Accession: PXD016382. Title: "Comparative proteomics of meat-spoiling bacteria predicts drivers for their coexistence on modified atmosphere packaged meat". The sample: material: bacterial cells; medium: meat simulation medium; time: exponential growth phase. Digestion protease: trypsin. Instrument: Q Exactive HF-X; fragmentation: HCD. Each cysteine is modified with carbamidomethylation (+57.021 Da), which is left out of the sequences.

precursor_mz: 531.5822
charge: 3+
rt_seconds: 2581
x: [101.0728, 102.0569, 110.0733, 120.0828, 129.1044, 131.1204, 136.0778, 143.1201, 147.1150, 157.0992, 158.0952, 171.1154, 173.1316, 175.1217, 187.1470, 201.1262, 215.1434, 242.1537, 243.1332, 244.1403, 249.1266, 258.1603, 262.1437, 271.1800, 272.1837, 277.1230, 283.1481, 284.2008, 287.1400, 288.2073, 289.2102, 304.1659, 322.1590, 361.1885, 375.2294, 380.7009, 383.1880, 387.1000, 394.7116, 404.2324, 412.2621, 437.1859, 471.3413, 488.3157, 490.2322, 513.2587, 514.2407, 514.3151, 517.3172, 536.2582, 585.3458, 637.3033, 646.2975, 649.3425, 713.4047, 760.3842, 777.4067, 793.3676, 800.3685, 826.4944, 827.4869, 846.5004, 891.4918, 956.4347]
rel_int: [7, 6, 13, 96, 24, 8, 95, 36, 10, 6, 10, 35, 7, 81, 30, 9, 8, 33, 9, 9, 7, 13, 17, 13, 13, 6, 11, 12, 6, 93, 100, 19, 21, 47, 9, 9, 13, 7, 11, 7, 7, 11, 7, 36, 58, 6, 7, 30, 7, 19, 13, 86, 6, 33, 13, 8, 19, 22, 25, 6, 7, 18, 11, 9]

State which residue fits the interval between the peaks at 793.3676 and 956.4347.
The two peaks differ by 163.0671; this matches tyrosine (Y), residue mass 163.0633.

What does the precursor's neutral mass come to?
Computed: 1591.725 Da. Method: (m/z − 1.00728) × 3.

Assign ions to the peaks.
175.1217: y1 +R
304.1659: y2 +E
361.1885: y3 +G
490.2322: y4 +E
637.3033: y5 +F
800.3685: y6 +Y
646.2975: b5
793.3676: b6 +F
956.4347: b7 +Y
158.0952: y1-NH3
287.1400: y2-NH3
102.0569: E immonium
120.0828: F immonium
136.0778: Y immonium

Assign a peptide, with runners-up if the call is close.
LKEDCFYFEGER
Certainty: 0.99
Another precursor seems to contribute: AVIQIVDM[Oxidation]R, charge 2, m/z 530.80; its peaks: b2 171.1154, b3 284.2008, y2 322.1590, b4 412.2621, y3 437.1859, y4 536.2582, y5 649.3425, y6 777.4067